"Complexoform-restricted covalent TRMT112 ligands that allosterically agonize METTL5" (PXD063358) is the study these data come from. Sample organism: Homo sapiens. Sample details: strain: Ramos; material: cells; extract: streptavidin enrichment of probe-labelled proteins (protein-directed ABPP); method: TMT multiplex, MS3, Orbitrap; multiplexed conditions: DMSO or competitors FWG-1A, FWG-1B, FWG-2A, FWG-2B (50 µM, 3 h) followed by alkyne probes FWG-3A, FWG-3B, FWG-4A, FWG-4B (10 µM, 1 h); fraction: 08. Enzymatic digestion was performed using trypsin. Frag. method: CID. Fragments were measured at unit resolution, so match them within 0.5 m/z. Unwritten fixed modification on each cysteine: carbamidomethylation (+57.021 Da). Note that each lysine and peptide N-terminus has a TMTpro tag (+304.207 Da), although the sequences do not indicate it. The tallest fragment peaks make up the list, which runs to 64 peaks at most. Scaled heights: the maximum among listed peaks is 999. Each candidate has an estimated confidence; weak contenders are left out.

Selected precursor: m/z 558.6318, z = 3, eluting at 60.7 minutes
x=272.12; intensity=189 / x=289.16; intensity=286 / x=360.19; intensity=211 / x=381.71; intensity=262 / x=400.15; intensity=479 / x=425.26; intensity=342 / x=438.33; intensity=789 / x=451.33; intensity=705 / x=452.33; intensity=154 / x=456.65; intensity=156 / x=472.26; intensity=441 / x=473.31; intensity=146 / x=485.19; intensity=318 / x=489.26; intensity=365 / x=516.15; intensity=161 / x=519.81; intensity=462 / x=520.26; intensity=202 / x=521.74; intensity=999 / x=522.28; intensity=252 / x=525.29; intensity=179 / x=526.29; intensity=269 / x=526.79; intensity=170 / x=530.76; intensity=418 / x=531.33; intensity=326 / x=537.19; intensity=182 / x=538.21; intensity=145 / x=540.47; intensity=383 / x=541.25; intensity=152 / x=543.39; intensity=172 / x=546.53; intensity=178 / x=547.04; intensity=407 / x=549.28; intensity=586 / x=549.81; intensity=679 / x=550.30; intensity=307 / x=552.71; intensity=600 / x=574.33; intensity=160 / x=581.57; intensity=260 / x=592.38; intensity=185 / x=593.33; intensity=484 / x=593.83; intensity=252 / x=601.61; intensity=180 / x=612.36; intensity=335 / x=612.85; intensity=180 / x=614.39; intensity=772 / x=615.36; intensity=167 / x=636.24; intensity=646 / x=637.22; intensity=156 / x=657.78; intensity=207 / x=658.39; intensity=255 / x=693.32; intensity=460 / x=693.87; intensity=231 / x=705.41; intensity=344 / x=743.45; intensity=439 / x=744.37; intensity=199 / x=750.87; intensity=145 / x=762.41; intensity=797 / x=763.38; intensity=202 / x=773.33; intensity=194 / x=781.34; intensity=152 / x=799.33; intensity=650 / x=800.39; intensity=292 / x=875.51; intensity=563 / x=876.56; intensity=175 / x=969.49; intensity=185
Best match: VSTLGLYM[+15.9949]EANR
Estimated probability: 0.99
Also possible: none close
PTMs: oxidation on M8
Molecular formula: C66[13C]7H121N17[15N]2O23S
Error: -2.6 ppm
Explained intensity: 45%
Backbone bonds with an ion: 8 of 11
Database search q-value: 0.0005
Organism: Homo sapiens
Peak assignments: 289.16 = y2 +NR | 360.19 = y3 +A | 489.26 = y4 +E | 636.24 = y5 +M[+15.9949] | 799.33 = y6 +Y | 400.15 = y6(2+) | 456.65 = y7(2+) +L | 969.49 = y8 +G | 485.19 = y8(2+) | 705.41 = b4 | 762.41 = b5 +G | 875.51 = b6 +L | 438.33 = b6(2+) | 519.81 = b7(2+) +Y | 593.33 = b8(2+) +M[+15.9949] | 657.78 = b9(2+) +E | 693.32 = b10(2+) +A | 750.87 = b11(2+) +N | 272.12 = y2-NH3 | 781.34 = y6-H2O | 574.33 = b3-H2O | 592.38 = b3 or y10(2+) | 552.71 = precursor-H2O(3+) | 637.22 = y5+i | 763.38 = b5+i | 800.39 = y6+i | 876.56 = b6+i